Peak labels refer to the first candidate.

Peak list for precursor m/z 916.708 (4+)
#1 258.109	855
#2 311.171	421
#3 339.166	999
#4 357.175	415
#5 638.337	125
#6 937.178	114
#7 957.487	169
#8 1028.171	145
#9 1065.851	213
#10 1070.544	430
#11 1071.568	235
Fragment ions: y10 at 1070.544, b2 +EQ at 258.109, b3 +V at 357.175, b3-H2O at 339.166
First choice: EQVINAATEAAC[Carbamidomethyl]MILHVDDIVAAASPKQEGGTPTR
Confidence in the match: weak, 60%
Lower-ranked matches: anything else [weak, 40%]
Observed mass: 3662.803 Da

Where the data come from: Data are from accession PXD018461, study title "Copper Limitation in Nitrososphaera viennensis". The sample is from Nitrososphaera viennensis EN76. Digestion of the proteins employed trypsin. Instrument for these spectra: Q Exactive Plus. The peak lists were processed by MaxQuant, which moves fragments of known charge to their 1+ m/z.